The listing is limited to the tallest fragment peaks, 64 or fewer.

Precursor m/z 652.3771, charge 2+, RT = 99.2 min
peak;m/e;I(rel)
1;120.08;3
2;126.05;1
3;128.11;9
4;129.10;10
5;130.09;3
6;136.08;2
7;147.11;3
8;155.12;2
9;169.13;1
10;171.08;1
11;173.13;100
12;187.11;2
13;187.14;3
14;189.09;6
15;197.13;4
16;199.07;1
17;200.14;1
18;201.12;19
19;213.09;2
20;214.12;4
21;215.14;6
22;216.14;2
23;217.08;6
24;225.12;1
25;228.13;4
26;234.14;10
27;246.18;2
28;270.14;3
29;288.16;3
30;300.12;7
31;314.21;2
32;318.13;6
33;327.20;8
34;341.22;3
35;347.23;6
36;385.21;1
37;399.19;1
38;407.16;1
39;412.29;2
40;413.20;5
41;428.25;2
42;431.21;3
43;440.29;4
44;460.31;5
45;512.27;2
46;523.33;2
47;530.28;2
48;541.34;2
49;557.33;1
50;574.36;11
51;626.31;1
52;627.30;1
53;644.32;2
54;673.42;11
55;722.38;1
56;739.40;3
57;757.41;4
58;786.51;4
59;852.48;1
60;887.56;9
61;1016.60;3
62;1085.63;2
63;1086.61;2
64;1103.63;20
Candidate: TVSETLVNLISK, probability 99%
Mods: none; Formula: C57H102N14O20; Residues whose order the peaks leave open: T1-V2
Identified fragments: 173.13 = a2; 1103.63 = y10; 201.12 = b2; 574.36 = y5; 673.42 = y6; 234.14 = y2; 129.10 = y1-H2O; 887.56 = y8; 327.20 = internal-LVN; 300.12 = internal-SET-H2O; 217.08 = internal-SE; 215.14 = internal-TL; 189.09 = internal-SE-CO; 347.23 = y3; 318.13 = internal-SET; 460.31 = y4; 786.51 = y7; 197.13 = internal-TL-H2O; 228.13 = internal-NL; 440.29 = internal-LVNL; 214.12 = internal-VN; 147.11 = y1; 130.09 = y1-NH3; 1016.60 = y9; 431.21 = internal-SETL; 288.16 = b3; 341.22 = internal-NLI; 187.14 = internal-TL-CO; 270.14 = b3-H2O; 428.25 = internal-TLVN; 1086.61 = y10-NH3; 1085.63 = y10-H2O; 216.14 = y2-H2O; 187.11 = internal-VS; 314.21 = internal-TLV; 200.14 = internal-NL-CO; 557.33 = y5-NH3; 399.19 = b4-H2O; 199.07 = internal-SE-H2O

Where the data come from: Sample conditions: organism: Clostridium kluyveri-dominated enrichment culture; material: cell pellet; medium: mineral medium. Digestion enzyme: trypsin. Mass spectrometer Q Exactive, fragmentation HCD.